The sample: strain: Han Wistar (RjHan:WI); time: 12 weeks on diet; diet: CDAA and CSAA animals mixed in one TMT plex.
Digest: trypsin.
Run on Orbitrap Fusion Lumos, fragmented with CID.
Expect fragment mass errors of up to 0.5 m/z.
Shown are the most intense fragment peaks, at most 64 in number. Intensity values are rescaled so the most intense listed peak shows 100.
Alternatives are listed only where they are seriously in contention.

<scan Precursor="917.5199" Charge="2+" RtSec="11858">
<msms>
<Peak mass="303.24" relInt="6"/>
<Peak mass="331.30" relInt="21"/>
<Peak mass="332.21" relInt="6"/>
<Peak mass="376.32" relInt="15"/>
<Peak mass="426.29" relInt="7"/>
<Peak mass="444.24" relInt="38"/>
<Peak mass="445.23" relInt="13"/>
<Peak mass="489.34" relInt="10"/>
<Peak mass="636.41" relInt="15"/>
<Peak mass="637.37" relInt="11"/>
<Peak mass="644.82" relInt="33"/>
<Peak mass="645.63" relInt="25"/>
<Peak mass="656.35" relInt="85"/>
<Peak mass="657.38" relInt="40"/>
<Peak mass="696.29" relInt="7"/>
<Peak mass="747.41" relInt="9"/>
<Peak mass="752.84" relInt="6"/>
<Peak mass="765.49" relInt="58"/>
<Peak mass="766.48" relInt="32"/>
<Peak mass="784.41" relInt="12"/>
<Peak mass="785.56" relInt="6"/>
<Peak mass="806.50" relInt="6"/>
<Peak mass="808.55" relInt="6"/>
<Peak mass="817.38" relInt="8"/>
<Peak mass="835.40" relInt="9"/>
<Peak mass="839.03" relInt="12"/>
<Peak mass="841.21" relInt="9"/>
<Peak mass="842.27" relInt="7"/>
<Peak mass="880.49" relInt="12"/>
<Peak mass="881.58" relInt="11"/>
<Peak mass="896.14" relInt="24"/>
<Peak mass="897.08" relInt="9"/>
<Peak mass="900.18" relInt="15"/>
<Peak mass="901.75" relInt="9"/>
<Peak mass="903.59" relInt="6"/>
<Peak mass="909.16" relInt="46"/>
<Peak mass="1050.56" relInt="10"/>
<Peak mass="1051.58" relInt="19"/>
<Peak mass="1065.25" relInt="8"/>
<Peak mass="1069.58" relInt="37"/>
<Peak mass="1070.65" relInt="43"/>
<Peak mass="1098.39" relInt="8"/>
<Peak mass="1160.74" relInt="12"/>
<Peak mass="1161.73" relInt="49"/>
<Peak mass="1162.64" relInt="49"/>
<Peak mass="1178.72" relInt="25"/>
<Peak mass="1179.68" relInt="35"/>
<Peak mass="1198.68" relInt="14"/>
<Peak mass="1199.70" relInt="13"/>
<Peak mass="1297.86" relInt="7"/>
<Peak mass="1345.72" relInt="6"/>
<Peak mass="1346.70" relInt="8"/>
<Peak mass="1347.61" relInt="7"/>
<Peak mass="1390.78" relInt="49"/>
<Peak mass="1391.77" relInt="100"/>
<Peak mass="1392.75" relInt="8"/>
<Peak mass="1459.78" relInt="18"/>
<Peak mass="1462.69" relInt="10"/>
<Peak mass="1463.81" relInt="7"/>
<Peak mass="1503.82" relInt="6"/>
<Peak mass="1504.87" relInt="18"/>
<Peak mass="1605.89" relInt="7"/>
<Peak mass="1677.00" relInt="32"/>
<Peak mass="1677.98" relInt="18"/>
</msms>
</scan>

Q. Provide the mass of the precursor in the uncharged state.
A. M = (m/z − 1.00728) × 2 = 1833.025 Da.

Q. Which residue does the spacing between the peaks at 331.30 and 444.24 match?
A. Peak-to-peak difference 112.94; matches leucine or isoleucine (L/I), residue mass 113.08.

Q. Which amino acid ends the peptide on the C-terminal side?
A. Lysine, K.

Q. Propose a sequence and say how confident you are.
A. [TMT6plex]-TLPDQGLDEFLK[TMT6plex]
Probability correct: 99%

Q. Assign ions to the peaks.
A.
* 376.32 = y1+
* 489.34 = y2+
* 636.41 = y3+
* 765.49 = y4+
* 880.49 = y5+
* 1050.56 = y7+
* 1178.72 = y8+
* 1390.78 = y10+
* 1503.82 = y11+
* 331.30 = b1+
* 444.24 = b2+
* 656.35 = b4+
* 784.41 = b5+
* 1069.58 = b8+
* 1198.68 = b9+
* 1345.72 = b10+
* 747.41 = y4-H2O+
* 1160.74 = y8-H2O+
* 426.29 = b2-H2O+
* 1051.58 = b8-H2O+
* 303.24 = a1+
* 445.23 = b2+ isotope
* 657.38 = b4+ isotope
* 766.48 = y4+ isotope
* 785.56 = b5+ isotope
* 1199.70 = b9+ isotope

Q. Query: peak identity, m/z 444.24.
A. The ion b2+ gives the peak at m/z 444.24; it corresponds to the first 2 residues (TL), charge 1+.